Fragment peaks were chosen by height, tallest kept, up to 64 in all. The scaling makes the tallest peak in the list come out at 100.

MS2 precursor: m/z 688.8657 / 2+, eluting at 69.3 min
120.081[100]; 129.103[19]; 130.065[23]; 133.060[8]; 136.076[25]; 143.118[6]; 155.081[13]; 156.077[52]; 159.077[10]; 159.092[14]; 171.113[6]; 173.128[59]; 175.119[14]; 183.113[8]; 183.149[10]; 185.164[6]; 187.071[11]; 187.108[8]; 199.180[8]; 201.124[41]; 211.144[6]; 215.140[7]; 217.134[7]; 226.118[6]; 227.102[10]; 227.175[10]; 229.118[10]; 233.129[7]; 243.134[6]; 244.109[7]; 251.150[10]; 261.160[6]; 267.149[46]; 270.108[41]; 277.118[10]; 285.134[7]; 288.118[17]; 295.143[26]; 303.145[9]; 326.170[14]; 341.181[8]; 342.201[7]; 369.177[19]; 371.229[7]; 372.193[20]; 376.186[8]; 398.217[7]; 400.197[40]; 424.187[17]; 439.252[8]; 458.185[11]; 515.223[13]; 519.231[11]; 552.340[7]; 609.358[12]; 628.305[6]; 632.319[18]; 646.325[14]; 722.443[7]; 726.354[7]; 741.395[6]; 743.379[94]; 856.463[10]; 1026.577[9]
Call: FFEVILIDPFH
Posterior probability: 99%
Lower-ranked matches: none
Molecular formula: C70H97N13O16; Calculated monoisotopic mass: 1375.7176 Da; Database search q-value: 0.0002; Protein: Large ribosomal subunit protein eL15 (Rpl15, Q9CZM2); Protein's organism: Mus musculus; Precursor neutral mass: 1375.717 Da; Peptide ends: one end was not made by the enzyme
Fragment annotation:
120.08 → immonium F
156.08 → y1+
267.15 → a2+
285.13 → y2-H2O+
295.14 → b2+
303.15 → y2+
326.17 → int. IDP
342.20 → int. EVI
376.19 → int. FEV
400.20 → y3+
424.19 → b3+
439.25 → int. LIDP
515.22 → y4+
628.31 → y5+
741.40 → y6+

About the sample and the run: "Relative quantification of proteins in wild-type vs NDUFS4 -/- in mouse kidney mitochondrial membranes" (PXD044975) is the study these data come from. The biological source of the sample is Mus musculus. Conditions of this sample: material: kidney mitochondrial membranes; genotype: wild type; health: healthy; time: age 4-5 weeks. Digestion was done with trypsin. Instrument and fragmentation method: Q Exactive HF, HCD.